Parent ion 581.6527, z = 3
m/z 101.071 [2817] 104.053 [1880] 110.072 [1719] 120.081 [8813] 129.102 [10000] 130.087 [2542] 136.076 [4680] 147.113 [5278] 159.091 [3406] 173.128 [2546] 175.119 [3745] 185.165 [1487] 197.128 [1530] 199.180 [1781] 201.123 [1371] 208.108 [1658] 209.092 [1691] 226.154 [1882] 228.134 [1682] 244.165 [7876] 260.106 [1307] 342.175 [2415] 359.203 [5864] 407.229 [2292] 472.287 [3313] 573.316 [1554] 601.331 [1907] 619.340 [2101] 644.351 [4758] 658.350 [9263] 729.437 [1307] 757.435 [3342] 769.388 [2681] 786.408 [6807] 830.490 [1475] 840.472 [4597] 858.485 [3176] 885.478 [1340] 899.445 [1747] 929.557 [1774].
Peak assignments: 101.071 Imm-Q, 136.076 Imm-Y, 173.128 int. TV-CO, 175.119 y1, 201.123 int. TV, 228.134 y4-NH3^2, 342.175 y3-NH3, 359.203 y3, 472.287 y4, 573.316 b5, 601.331 y5, 644.351 b6, 658.350 y6, 729.437 a7, 757.435 b7, 769.388 y7-NH3, 786.408 y7, 830.490 a8, 840.472 b8-H2O, 858.485 b8, 885.478 y8
Top candidate: RPGVYALTVQGEIPSR
Match probability: 90%
Other candidates: nothing close
PTMs: none; Precursor error: -6.4 ppm; Backbone bonds with an ion: 10 of 15; Order not fixed by the main ion series: R1-Y5, P14-S15

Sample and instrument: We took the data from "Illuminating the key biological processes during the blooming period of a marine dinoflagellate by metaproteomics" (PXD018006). This sample is of Prorocentrum donghaiense origin. The sample was digested using trypsin. Instrument and fragmentation method: Q Exactive HF, HCD.